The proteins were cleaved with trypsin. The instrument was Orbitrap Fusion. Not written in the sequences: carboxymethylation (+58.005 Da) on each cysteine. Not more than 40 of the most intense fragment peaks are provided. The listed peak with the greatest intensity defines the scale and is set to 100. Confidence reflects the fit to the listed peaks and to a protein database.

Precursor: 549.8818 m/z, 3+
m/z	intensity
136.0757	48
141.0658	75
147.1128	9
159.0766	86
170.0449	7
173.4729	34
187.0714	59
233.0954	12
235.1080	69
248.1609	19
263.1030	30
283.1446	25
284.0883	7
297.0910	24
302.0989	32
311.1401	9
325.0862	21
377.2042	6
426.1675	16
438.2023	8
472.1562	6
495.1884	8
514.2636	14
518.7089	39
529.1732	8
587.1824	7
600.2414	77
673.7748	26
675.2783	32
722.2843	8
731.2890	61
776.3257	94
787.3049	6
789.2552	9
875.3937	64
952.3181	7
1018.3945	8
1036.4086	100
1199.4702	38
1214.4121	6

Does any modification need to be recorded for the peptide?
Modifications to report: none.

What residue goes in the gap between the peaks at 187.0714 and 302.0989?
It works out to 115.0275, which fits aspartate (D) (residue mass 115.0269).

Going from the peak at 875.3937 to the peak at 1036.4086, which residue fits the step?
The residue matching the gap of 161.0149 is cysteine (C) with carboxymethylation, residue mass 161.0147.

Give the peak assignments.
147.11 [y1] | 248.16 [y2] | 377.20 [y3] | 514.26 [y4] | 675.28 [y5] | 776.33 [y6] | 875.39 [y7] | 438.20 [y7++] | 1036.41 [y8] | 518.71 [y8++] | 1199.47 [y9] | 600.24 [y9++] | 673.77 [y10++] | 731.29 [y11++] | 187.07 [b2] | 302.10 [b3] | 1018.39 [y8-H2O] | 722.28 [y11-H2O++] | 284.09 [b3-H2O] | 159.08 [a2] | 235.11 [int. DF-CO] | 263.10 [int. DF] | 283.14 [int. FY-CO] | 297.09 [int. YC-CO] | 311.14 [int. FY] | 325.09 [int. YC] | 426.17 [int. DFY] | 472.16 [int. FYC] | 529.17 [int. TCHE] | 587.18 [int. DFYC] | 136.08 [immonium Y]

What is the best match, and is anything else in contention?
GEDFYCVTCHETK (0.99)